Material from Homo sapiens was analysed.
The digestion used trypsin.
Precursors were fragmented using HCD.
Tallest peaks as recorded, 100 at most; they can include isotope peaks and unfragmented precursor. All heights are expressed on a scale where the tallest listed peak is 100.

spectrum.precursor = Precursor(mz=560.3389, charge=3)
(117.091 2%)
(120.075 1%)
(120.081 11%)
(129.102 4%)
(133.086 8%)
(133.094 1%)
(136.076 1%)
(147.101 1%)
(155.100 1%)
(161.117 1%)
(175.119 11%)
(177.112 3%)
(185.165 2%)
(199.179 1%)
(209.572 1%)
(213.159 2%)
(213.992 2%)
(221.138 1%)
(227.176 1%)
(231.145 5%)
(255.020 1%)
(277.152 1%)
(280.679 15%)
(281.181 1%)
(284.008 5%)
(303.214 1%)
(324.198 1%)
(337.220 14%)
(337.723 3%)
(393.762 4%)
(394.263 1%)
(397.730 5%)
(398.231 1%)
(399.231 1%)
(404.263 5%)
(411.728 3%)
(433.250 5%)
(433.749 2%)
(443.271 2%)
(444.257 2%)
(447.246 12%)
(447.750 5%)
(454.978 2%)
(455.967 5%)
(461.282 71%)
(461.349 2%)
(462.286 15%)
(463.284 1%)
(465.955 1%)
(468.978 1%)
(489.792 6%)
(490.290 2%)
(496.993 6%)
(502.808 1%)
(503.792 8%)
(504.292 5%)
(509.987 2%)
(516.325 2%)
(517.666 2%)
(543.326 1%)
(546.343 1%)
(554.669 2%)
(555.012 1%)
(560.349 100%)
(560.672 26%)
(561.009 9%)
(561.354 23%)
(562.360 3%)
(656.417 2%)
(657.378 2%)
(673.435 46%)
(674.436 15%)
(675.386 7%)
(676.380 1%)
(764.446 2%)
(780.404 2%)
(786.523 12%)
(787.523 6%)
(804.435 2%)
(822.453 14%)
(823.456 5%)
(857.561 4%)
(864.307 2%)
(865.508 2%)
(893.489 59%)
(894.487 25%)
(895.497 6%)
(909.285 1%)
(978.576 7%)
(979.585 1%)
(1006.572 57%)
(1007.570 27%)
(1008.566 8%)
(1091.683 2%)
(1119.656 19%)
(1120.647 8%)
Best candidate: ELRYLFALLVGTKR
Match confidence: 99%
Modified residues: none | Calculated monoisotopic mass: 1677.9930 Da | Intensity explained: 67% | Backbone bonds with an ion: 9 of 13 | Organism: Homo sapiens | Precursor neutral mass: 1677.995 Da | Residues the ladder does not order: E1-L5
Identified fragments: 175.12 = y1 +R, 303.21 = y2 +K, 404.26 = y3 +T, 461.28 = y4 +G, 231.15 = y4²⁺, 280.68 = y5²⁺ +V, 673.44 = y6 +L, 337.22 = y6²⁺, 786.52 = y7 +L, 393.76 = y7²⁺, 857.56 = y8 +A, 502.81 = y9²⁺ +F, 675.39 = b5, 822.45 = b6 +F, 411.73 = b6²⁺, 893.49 = b7 +A, 447.25 = b7²⁺, 1006.57 = b8 +L, 503.79 = b8²⁺, 1119.66 = b9 +L, 443.27 = y4-H2O, 444.26 = y4-NH3, 543.33 = y5-NH3, 656.42 = y6-NH3, 657.38 = b5-H2O, 804.44 = b6-H2O, 978.58 = a8, 554.67 = prec-NH3³⁺, 185.17 = int. LV-CO, 199.18 = int. LL-CO, 213.16 = int. LV, 227.18 = int. LL, 277.15 = int. YL, 546.34 = int. LRYL, 120.08 = imm F, 136.08 = imm Y, 281.18 = y5²⁺ iso1, 337.72 = y6²⁺ iso1, 394.26 = y7²⁺ iso1, 447.75 = b7²⁺ iso1, 462.29 = y4 iso1, 504.29 = b8²⁺ iso1, 674.44 = y6 iso1, 787.52 = y7 iso1, 823.46 = b6 iso1, 894.49 = b7 iso1, 895.50 = b7 iso2, 979.59 = a8 iso1, 1007.57 = b8 iso1, 1008.57 = b8 iso2